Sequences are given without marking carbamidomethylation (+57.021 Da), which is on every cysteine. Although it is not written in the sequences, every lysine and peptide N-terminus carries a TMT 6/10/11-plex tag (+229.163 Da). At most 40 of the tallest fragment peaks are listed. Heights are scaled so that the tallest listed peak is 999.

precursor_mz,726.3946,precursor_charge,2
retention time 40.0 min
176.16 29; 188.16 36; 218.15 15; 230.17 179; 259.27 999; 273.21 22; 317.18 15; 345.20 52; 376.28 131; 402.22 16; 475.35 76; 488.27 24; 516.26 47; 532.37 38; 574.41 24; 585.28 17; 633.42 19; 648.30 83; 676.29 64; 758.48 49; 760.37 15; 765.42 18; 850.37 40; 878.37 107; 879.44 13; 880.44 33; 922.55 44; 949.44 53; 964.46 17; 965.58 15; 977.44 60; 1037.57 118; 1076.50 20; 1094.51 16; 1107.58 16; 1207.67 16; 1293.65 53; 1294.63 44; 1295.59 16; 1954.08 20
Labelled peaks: 230.17 [tag ion] | 376.28 [y1] | 878.37 [b5] | 648.30 [a4] | 475.35 [y2] | 676.29 [b4] | 977.44 [b6] | 949.44 [a6] | 345.20 [b1] | 758.48 [y4-H2O] | 516.26 [b3] | 850.37 [a5] | 574.41 [y3] | 488.27 [a3] | 1076.50 [b7] | 402.22 [b2] | 1107.58 [y7]
ID: DGNCW[Oxidation]VVK 0.90
Monoisotopic mass: 1450.7644 Da
Error: +7.0 ppm
Explained intensity: 39%
Cleavages seen: 7 of 7
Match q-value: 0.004
Protein: Spore coat protein G (cotG, P39801)
Precursor neutral mass: 1450.775 Da
Order taken from the database: none

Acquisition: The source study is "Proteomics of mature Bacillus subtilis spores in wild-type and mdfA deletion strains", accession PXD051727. The sample is from Bacillus subtilis PY79. Sample details: strain: PY79; material: mature spores; extract: high pH reversed-phase peptide fraction; fraction: 4. Protein digestion was performed with trypsin. The instrument was Orbitrap Fusion.